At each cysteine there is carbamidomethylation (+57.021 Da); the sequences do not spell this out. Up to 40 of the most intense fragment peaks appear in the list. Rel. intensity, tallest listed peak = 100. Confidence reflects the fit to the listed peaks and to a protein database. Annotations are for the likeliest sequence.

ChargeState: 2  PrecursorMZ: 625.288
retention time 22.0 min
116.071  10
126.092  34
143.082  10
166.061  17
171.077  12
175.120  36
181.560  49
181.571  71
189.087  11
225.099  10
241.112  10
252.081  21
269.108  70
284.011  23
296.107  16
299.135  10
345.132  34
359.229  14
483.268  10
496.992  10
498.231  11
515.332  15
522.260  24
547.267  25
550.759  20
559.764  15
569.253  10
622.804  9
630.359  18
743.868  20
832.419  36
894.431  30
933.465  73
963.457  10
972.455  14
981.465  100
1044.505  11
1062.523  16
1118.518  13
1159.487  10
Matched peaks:
ion	m/z
y1 +R	175.120
y7	894.431
y8 +S	981.465
y9 +H	1118.518
y9++	559.764
b2 +MH	269.108
y8-H2O	963.457
y9-H2O++	550.759
a2	241.112
Rank 1: MHSEEVFNTR (probable, 90%)
PTMs: none; Elemental formula: C52H80N16O18S; Theoretical neutral mass: 1248.5557 Da; Intensity explained: 32%; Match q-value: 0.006; Protein match: tRNA (adenine(58)-N(1))-methyltransferase catalytic subunit TRM61 (GCD14, P46959); Location: 33-42; Neutral mass: 1248.561 Da; Residues the ladder does not order: E4-T9
Probably co-isolated: STQTSDDNIIR (2+), giving b2 189.087, y4 515.332, y5 630.359, y7 832.419, y8 933.465

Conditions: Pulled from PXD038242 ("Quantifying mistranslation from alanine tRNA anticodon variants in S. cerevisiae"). Material from Saccharomyces cerevisiae was analysed. The sample: material: cells; medium: medium lacking leucine and uracil. Protease: trypsin. The measurements used Orbitrap Eclipse as the mass spectrometer and HCD for fragmentation.